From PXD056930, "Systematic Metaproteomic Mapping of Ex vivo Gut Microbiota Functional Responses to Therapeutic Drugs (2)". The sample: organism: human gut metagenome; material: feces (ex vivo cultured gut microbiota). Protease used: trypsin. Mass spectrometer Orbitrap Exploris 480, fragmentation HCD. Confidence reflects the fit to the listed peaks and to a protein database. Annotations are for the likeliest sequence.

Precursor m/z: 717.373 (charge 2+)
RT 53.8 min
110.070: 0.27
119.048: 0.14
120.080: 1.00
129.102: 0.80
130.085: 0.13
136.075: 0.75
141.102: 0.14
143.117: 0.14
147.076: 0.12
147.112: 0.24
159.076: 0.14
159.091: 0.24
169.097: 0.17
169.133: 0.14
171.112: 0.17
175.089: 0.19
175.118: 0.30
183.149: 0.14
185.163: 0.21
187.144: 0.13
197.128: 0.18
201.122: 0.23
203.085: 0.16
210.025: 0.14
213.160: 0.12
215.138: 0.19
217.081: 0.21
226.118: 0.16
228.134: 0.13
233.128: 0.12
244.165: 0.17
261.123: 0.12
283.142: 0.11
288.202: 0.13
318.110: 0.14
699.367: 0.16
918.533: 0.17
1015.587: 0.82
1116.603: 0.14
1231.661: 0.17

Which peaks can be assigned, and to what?
mz,ion
175.12,y1
288.20,y2
918.53,y8
1015.59,y9
1231.66,y11
203.09,b2
318.11,b3
175.09,a2
120.08,Imm-F

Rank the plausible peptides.
#1 MADTPAEVIAFLR [confident]

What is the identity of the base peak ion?
At m/z 120.080: Imm-F, corresponding to the immonium ion of phenylalanine.

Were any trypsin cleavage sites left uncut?
No missed cleavages.

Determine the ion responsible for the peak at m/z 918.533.
m/z 918.533, ion y8, the last 8 residues (AEVIAFLR), charge 1+.